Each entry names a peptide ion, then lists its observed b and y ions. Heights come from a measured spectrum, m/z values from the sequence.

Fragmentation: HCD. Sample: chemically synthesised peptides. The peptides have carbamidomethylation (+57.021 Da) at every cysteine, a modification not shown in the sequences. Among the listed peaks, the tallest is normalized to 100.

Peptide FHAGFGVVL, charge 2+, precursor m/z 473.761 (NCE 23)
#1 132.10|30 (y1)
#2 231.17|26 (y2)
#3 285.13|2 (b2)
#4 356.17|1 (b3)
#5 358.68|7 (b7²⁺)
#6 408.21|4 (b8²⁺)
#7 413.19|1 (b4)
#8 560.26|2 (b5)
#9 617.28|9 (b6)
#10 716.35|100 (b7)
#11 815.42|45 (b8)

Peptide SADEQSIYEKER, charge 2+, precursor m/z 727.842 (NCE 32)
#1 159.08|24 (b2)
#2 175.12|30 (y1)
#3 274.10|43 (b3)
#4 304.16|15 (y2)
#5 403.15|21 (b4)
#6 432.26|27 (y3)
#7 462.74|3 (y7²⁺)
#8 526.77|7 (y8²⁺)
#9 531.20|7 (b5)
#10 561.30|26 (y4)
#11 591.29|11 (y9²⁺)
#12 618.24|6 (b6)
#13 648.81|25 (y10²⁺)
#14 684.33|10 (y11²⁺)
#15 724.36|76 (y5)
#16 731.32|3 (b7)
#17 837.45|35 (y6)
#18 924.48|100 (y7)
#19 1052.54|33 (y8)
#20 1181.58|11 (y9)
#21 1280.56|3 (b11)
#22 1296.61|17 (y10)

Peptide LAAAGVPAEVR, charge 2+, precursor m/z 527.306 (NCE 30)
#1 175.12|5 (y1)
#2 185.13|33 (b2)
#3 256.17|26 (b3)
#4 274.19|3 (y2)
#5 286.16|7 (y5²⁺)
#6 327.20|5 (b4)
#7 384.22|6 (b5)
#8 474.27|1 (y4)
#9 483.29|5 (b6)
#10 571.32|100 (y5)
#11 670.39|7 (y6)
#12 727.41|45 (y7)
#13 798.45|26 (y8)
#14 869.48|30 (y9)
#15 940.52|7 (y10)

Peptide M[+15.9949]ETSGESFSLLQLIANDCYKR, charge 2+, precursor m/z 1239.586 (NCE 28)
#1 175.12|30 (y1)
#2 277.09|8 (b2)
#3 378.13|6 (b3)
#4 626.31|35 (y4)
#5 651.23|7 (b6)
#6 741.33|6 (y5)
#7 855.38|26 (y6)
#8 914.47|6 (y15²⁺)
#9 926.41|100 (y7)
#10 1039.50|53 (y8)
#11 1051.02|6 (y18²⁺)
#12 1085.45|7 (b10)
#13 1101.55|18 (y19²⁺)
#14 1152.58|42 (y9)
#15 1280.64|45 (y10)
#16 1326.59|7 (b12)
#17 1393.73|32 (y11)
#18 1439.67|14 (b13)
#19 1552.76|6 (b14)
#20 1593.84|6 (y13)

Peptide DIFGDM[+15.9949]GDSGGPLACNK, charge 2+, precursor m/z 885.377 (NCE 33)
#1 147.11|10 (y1)
#2 229.12|50 (b2)
#3 261.16|41 (y2)
#4 376.19|7 (b3)
#5 421.19|100 (y3)
#6 433.21|4 (b4)
#7 492.22|89 (y4)
#8 548.24|7 (b5)
#9 605.31|5 (y5)
#10 611.76|4 (y12²⁺)
#11 695.27|1 (b6)
#12 697.79|1 (y14²⁺)
#13 702.36|46 (y6)
#14 752.29|2 (b7)
#15 759.38|34 (y7)
#16 771.32|15 (y15²⁺)
#17 816.40|51 (y8)
#18 867.32|4 (b8)
#19 903.44|65 (y9)
#20 1018.46|23 (y10)
#21 1068.39|4 (b11)
#22 1075.48|56 (y11)
#23 1222.52|15 (y12)
#24 1337.55|8 (y13)
#25 1394.57|18 (y14)
#26 1541.64|5 (y15)

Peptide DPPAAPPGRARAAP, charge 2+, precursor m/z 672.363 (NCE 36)
#1 116.07|1 (y1)
#2 187.11|1 (y2)
#3 213.09|1 (b2)
#4 310.14|1 (b3)
#5 381.18|1 (b4)
#6 398.23|1 (y8²⁺)
#7 446.76|3 (y9²⁺)
#8 452.21|1 (b5)
#9 482.28|1 (y10²⁺)
#10 485.28|1 (y5)
#11 517.80|1 (y11²⁺)
#12 566.32|18 (y12²⁺)
#13 614.85|100 (y13²⁺)
#14 795.46|1 (y8)
#15 892.51|4 (y9)
#16 963.55|1 (y10)
#17 1034.59|1 (y11)
#18 1131.64|2 (y12)

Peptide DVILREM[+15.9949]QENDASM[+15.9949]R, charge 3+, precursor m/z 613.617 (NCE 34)
#1 175.12|39 (y1)
#2 205.10|1 (y3²⁺)
#3 215.10|100 (b2)
#4 322.15|4 (y2)
#5 328.19|23 (b3)
#6 409.19|19 (y3)
#7 437.23|1 (b7²⁺)
#8 441.27|2 (b4)
#9 480.22|43 (y4)
#10 595.25|25 (y5)
#11 597.37|8 (b5)
#12 699.79|21 (y11²⁺)
#13 709.29|34 (y6)
#14 715.83|27 (b12²⁺)
#15 726.41|8 (b6)
#16 756.33|50 (y12²⁺)
#17 812.87|66 (y13²⁺)
#18 838.34|10 (y7)
#19 873.45|10 (b7)
#20 966.39|4 (y8)
#21 1001.51|5 (b8)
#22 1130.55|2 (b9)